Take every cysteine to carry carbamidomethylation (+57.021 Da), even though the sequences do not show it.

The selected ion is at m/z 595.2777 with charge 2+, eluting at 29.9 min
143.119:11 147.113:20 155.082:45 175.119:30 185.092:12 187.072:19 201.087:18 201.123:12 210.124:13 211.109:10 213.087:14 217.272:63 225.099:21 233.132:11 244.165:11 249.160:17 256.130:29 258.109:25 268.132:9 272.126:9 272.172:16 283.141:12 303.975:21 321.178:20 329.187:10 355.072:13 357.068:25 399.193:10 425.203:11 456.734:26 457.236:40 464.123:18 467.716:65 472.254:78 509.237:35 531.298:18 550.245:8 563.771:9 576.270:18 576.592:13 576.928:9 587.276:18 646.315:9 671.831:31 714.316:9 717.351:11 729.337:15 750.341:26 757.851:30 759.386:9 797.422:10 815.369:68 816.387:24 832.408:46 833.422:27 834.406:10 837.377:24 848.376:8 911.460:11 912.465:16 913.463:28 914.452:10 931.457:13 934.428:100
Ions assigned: y8+ at 934.428 | y4+ at 472.254 | b8+ at 815.369 | y8++ at 467.716 | b2+ at 155.082 | y9-H2O++ at 509.237 | y1+ at 175.119 | b3+ at 256.130 | y6+ at 750.341 | y7+ at 837.377 | y5+ at 587.276
Possible sequences:
1) GPTPSYDPAER, 99%
Mods: none; Chemical formula: C51H76N14O19; Theoretical neutral mass: 1188.5411 Da; Error: -0.2 ppm; Explained intensity: 36%; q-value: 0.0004; Source protein: Complement component C9 (C9, Q3MHN2); Location: 22-32; Neutral mass: 1188.541 Da; Specificity: one end was not made by the enzyme

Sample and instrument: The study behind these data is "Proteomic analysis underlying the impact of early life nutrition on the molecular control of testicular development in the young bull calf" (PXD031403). Species sampled: Bos taurus. Recorded for this sample: material: testes parenchyma. Proteins were cut into peptides with trypsin. Recorded with HCD fragmentation (instrument: Q Exactive).